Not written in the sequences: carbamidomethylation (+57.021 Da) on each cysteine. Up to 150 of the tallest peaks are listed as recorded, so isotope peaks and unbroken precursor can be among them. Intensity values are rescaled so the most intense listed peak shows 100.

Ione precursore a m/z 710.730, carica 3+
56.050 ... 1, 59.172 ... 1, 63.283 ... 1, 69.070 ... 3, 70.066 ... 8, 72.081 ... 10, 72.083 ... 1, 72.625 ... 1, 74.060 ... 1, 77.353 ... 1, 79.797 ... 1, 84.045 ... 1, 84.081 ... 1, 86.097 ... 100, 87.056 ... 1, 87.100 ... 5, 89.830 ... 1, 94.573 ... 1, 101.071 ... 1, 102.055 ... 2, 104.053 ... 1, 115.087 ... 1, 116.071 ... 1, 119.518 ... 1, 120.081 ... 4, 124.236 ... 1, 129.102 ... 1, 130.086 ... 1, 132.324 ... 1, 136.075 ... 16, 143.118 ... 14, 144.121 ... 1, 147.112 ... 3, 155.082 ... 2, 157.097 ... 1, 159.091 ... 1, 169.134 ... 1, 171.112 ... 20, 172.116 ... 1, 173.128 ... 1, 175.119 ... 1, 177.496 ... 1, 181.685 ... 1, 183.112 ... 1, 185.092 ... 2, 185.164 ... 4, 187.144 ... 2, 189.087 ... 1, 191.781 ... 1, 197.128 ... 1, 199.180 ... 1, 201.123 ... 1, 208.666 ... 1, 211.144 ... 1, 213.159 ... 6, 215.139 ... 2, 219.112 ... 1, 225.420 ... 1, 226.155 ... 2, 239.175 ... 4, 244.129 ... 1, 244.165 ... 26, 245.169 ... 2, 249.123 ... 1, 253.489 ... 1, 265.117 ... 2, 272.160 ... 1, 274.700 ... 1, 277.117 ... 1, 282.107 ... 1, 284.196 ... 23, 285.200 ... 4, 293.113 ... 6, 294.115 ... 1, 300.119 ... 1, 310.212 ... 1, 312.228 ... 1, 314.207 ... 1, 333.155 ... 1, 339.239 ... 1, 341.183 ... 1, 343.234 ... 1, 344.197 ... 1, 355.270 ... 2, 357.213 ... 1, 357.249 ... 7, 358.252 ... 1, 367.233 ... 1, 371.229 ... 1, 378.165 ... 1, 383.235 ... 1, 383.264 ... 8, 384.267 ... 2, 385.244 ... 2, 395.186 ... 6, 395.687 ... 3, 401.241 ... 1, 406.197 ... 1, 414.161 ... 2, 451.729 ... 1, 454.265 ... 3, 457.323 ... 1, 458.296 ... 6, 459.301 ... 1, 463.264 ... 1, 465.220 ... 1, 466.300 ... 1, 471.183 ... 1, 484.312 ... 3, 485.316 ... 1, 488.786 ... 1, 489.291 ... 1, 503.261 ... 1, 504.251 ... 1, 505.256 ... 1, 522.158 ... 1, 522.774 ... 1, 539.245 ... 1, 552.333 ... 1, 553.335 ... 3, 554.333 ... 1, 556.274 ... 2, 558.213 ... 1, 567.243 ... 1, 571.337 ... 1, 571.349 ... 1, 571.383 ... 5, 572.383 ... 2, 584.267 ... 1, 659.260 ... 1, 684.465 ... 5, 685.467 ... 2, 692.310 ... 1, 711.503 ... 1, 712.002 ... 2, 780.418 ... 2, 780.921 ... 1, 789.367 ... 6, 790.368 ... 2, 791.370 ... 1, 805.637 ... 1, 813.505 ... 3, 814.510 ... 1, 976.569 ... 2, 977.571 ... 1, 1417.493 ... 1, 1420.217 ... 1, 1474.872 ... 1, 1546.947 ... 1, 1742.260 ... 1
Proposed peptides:
- AVIVTSPSDNGIYELITLPK (99%)
Modified residues: none
Formula: C97H160N22O31
Matched intensity: 79%
Backbone bonds with an ion: 13 of 19
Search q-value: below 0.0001
Neutral mass: 2129.168 Da
Ion assignments:
86.097,imm. L/I
244.165,y2
284.196,b3
171.112,b2
136.075,imm. Y
143.118,a2
72.081,imm. V
383.264,b4
70.066,imm. P
357.249,y3
458.296,y4
293.113,int(YE)
213.159,int(VI)
684.465,y6
571.383,y5
87.100,imm. L/I 13C
285.200,b3 13C
185.164,int(VI-28)
484.312,b5
553.335,b6-18
147.112,y1
813.505,y7
187.144,int(IT-28)
976.569,y8
355.270,a4
215.139,int(IT)
226.155,y2-18
780.418,y14(2+)
572.383,y5 13C
245.169,y2 13C
265.117,int(YE-28)
685.467,y6 13C
414.161,int(PSDN)
102.055,imm. E
384.267,b4 13C
185.092,int(SP)
201.123,int(VT)
471.183,int(PSDNG)
129.102,y1-18
584.267,int(PSDNGI)
172.116,b2 13C
282.107,int(PSD-18)
780.921,y14(2+) 13C
459.301,y4 13C
130.086,y1-17
358.252,y3 13C
406.197,int(IYE)
300.119,int(PSD)
488.786,y8(2+)
84.081,imm. K-17
189.087,int(TS)
87.056,imm. N
489.291,y8(2+) 13C
197.128,int(IT-18)
74.060,y1(2+)
814.510,y7 13C
173.128,int(VT-28)
977.571,y8 13C
571.349,b6
211.144,int(LP)
339.239,y3-18
157.097,int(SP-28)
554.333,b6-18 13C
84.045,imm. E-18
183.112,int(VT-18)
314.207,int(IVT)
294.115,int(YE) 13C
144.121,a2 13C
466.300,b5-18
401.241,int(IVTS)
312.228,int(VIV)
485.316,b5 13C

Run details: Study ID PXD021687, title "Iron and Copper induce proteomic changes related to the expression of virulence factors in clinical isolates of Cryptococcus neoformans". The sample analysed here came from Cryptococcus neoformans VNI. Conditions of this sample: strain: clinical isolate 2807 (VNI); material: cytoplasmic protein extract of yeast cells; medium: minimal medium. Enzymatic digestion was performed using trypsin. Measurements were performed with Q Exactive HF as the instrument.